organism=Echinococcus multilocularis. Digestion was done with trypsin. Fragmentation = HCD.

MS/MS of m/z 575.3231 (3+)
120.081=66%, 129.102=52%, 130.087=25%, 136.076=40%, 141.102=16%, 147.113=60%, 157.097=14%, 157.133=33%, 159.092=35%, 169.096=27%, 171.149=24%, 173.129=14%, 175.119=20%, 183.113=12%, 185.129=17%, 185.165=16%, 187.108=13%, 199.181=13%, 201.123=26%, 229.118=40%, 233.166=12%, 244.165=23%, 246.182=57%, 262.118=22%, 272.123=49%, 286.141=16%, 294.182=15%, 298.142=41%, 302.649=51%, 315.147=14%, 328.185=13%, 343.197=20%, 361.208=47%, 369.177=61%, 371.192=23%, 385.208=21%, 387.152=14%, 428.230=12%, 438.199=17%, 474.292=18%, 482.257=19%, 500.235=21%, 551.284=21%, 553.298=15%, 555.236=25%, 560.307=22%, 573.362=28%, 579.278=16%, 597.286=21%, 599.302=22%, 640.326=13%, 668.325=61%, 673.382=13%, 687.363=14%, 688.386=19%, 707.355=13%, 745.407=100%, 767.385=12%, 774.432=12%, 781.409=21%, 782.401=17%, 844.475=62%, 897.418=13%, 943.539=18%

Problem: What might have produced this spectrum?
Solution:
1. IDAPAEALVVGDVIDVK	0.99

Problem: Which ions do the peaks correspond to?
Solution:
129.102  y1-H2O
130.087  y1-NH3
147.113  y1
201.123  a2
229.118  b2
246.182  y2
272.123  internal AEA
298.142  internal PAE
328.185  internal DVI
343.197  y3-H2O
361.208  y3
369.177  internal APAE
371.192  internal VVGD
385.208  internal AEAL
474.292  y4
482.257  internal PAEAL
573.362  y5
579.278  b6-H2O
597.286  b6
640.326  a7
668.325  b7
688.386  y6
745.407  y7
781.409  b8
844.475  y8
943.539  y9

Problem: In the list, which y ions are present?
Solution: y1, y2, y3, y4, y5, y6, y7, y8 and y9.

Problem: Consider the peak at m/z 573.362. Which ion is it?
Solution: m/z 573.362 = y5; the last 5 residues (VIDVK), charge 1+.